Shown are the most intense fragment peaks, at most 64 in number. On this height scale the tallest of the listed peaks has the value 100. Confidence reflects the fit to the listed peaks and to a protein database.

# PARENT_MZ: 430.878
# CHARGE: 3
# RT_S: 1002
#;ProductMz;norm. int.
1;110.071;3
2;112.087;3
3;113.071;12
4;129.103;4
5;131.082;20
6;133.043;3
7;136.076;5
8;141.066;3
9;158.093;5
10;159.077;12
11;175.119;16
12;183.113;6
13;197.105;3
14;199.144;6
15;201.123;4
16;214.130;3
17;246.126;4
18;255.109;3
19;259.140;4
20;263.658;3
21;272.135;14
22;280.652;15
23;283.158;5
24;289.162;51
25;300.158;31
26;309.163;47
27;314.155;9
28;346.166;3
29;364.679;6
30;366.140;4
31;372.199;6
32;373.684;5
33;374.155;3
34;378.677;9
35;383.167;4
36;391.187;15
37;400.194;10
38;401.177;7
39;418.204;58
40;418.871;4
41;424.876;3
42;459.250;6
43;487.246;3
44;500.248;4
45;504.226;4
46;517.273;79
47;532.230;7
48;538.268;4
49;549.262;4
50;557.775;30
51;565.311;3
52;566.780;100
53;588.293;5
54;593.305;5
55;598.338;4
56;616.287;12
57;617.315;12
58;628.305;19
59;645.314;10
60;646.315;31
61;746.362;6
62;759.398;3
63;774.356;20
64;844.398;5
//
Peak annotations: 566.780 = y9 2+, 517.273 = y4, 418.204 = y3, 289.162 = y2, 646.315 = y5, 557.775 = y9-H2O 2+, 131.082 = a2, 774.356 = b7, 628.305 = y5-H2O, 175.119 = y1, 272.135 = y2-NH3, 617.315 = a6, 159.077 = b2, 645.314 = b6, 400.194 = y3-H2O, 378.677 = b7-H2O 2+, 314.155 = b6-H2O 2+, 532.230 = b5, 401.177 = y3-NH3, 746.362 = a7, 372.199 = b4, 158.093 = y1-NH3, 500.248 = y4-NH3, 259.140 = y4 2+, 538.268 = y8 2+, 424.876 = prec-H2O 3+, 487.246 = int GRC(cam)L, 759.398 = y6, 141.066 = b2-H2O, 133.043 = C(cam) immonium, 112.087 = R-NH3 immonium, 214.130 = int GR
Peptide matches: {"GTGRC(cam)LEVENR": "99%"}
Calculated mass: 1289.6146 Da; Explained intensity: 70%; Observed mass: 1289.612 Da; Residues the ladder does not order: G1-T2

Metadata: Dissociation method: HCD. Material: synthetic peptides.